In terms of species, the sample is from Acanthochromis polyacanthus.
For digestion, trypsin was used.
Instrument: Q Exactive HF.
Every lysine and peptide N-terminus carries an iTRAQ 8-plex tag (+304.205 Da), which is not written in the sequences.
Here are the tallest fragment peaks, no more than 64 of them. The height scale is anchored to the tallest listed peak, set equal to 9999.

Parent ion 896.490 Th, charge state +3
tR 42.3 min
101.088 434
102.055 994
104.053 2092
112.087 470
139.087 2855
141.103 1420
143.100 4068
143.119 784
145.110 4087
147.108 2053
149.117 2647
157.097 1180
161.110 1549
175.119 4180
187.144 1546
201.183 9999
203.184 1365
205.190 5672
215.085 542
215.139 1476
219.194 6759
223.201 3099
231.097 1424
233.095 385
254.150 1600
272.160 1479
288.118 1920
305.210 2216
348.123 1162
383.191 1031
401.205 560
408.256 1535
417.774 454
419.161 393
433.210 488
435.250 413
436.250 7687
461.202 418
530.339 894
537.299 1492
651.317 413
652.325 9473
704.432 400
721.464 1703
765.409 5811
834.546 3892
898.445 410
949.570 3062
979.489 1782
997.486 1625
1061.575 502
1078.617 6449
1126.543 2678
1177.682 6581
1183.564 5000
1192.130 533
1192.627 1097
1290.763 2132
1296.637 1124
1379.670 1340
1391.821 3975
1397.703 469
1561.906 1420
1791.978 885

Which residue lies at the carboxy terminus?
Arginine, written R.

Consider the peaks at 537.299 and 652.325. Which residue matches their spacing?
The interval measures 115.026 and matches aspartate (D), residue mass 115.027.

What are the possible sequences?
MTDIMTEGITIVEDINKR (very high, 99%)

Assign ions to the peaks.
- 102.055: imm(E)
- 104.053: imm(M)
- 112.087: imm(R-NH3)
- 175.119: y1
- 187.144: internal IT-CO
- 215.085: internal MT-H2O
- 215.139: internal IT
- 231.097: internal TE
- 233.095: internal MT
- 254.150: internal GIT-H2O
- 272.160: internal GIT
- 288.118: internal TEG
- 305.210: intact tag
- 401.205: internal TEGI
- 408.256: a1
- 417.774: y4++
- 419.161: internal MTEG
- 436.250: b1
- 461.202: internal TDIM
- 537.299: b2
- 652.325: b3
- 704.432: y3-NH3
- 721.464: y3
- 765.409: b4
- 834.546: y4
- 949.570: y5
- 979.489: b6-H2O
- 997.486: b6
- 1061.575: y6-NH3
- 1078.617: y6
- 1126.543: b7
- 1177.682: y7
- 1183.564: b8
- 1290.763: y8
- 1296.637: b9
- 1379.670: b10-H2O
- 1391.821: y9
- 1397.703: b10
- 1561.906: y11
- 1791.978: y13

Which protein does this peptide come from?
Syntaxin-binding protein 1 (A0A3Q1FD72), residues 47 to 64 (not unique: other genes encoding it, 1).